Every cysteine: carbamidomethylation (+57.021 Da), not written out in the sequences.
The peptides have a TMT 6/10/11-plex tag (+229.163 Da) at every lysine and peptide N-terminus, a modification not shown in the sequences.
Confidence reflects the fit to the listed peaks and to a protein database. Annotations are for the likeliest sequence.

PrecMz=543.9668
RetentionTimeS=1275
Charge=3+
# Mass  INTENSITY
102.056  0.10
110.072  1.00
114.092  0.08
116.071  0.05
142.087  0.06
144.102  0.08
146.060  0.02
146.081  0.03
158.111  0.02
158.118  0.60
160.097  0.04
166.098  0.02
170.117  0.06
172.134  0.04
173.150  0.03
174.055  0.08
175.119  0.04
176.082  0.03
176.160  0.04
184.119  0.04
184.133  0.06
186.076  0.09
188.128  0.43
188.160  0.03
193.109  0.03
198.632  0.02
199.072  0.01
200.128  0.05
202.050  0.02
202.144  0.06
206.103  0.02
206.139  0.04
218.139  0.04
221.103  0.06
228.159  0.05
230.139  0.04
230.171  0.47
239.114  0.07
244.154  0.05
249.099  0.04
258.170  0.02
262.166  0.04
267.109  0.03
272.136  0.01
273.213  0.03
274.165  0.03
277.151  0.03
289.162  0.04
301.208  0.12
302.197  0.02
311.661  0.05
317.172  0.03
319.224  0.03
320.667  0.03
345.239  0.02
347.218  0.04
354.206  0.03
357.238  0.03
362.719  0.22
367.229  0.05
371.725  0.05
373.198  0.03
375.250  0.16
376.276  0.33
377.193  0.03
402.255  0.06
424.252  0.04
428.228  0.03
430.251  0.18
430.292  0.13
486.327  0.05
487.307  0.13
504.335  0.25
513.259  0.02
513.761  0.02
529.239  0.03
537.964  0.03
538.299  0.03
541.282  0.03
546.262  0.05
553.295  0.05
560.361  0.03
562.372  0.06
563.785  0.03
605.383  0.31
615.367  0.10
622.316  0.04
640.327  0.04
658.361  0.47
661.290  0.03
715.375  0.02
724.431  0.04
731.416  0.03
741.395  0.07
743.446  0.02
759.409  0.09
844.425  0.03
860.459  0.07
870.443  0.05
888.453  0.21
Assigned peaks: {"376.276": "y1", "504.335": "y2", "605.383": "y3", "371.725": "y4 2+", "301.208": "b1", "430.251": "b2", "658.361": "b4", "759.409": "b5", "888.453": "b6", "513.259": "b7 2+", "563.785": "b8 2+", "486.327": "y2-H2O", "487.307": "y2-NH3", "724.431": "y4-H2O", "362.719": "y4-H2O 2+", "741.395": "b5-H2O", "870.443": "b6-H2O", "273.213": "a1", "402.255": "a2", "731.416": "a5", "860.459": "a6", "537.964": "precursor-H2O 3+", "221.103": "int(HT-H2O)", "239.114": "int(HT)", "249.099": "int(EH-H2O)", "267.109": "int(EH)", "102.056": "immonium E", "110.072": "immonium H", "230.171": "intact tag", "538.299": "precursor-H2O 3+ isotope"}
Match: AELDTEHTQK - 0.99
Bond coverage: 8 of 9
Taxon: Mus musculus
Observed mass: 1628.879 Da
Order taken from the database: L3-D4

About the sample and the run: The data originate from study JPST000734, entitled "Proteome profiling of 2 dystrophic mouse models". Biological source: Mus musculus. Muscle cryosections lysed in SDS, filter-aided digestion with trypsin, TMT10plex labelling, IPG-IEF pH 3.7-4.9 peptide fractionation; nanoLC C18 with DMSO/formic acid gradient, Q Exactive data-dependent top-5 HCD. Sample details: strain: C57BL/6 background; material: tibialis anterior muscle; health: mixed: healthy and Duchenne muscular dystrophy models; time: 80 weeks of age; multiplexed genotypes: wild type, mdx, mdx52 (3 mice each); fraction: IEF fraction 57. The sample was digested using trypsin. Acquired on Q Exactive with HCD.